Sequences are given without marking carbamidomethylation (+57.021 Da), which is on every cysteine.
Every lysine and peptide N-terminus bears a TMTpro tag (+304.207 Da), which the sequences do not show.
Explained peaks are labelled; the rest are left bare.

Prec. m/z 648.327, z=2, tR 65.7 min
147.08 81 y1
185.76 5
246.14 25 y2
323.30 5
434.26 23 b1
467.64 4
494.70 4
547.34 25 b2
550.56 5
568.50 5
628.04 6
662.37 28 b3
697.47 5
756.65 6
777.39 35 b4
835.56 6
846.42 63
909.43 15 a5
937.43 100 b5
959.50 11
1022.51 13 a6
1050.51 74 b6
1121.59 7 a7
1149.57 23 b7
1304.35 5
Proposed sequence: EIDDCLVQ
Reliability: secure, 99%
Alternatives: none close
Mods: only the fixed ones | Chemical formula: C48[13C]7H91N11[15N]2O20S | Calculated monoisotopic mass: 1294.6400 Da | Backbone bonds with an ion: 7 of 7 | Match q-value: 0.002 | Source protein: Receptor expression-enhancing protein 1 (Reep1, Q8BGH4) | Organism: Mus musculus | Observed mass: 1294.639 Da | Peptide ends: one end was not made by the enzyme | Stretches of unproven order: none

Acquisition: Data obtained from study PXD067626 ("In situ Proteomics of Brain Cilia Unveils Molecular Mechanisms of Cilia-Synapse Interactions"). Biological source: Mus musculus. Conditions of this sample: extract: streptavidin-enriched biotinylated proteins; fraction: fraction 12. Protein cleavage by trypsin. Fragmentation = HCD.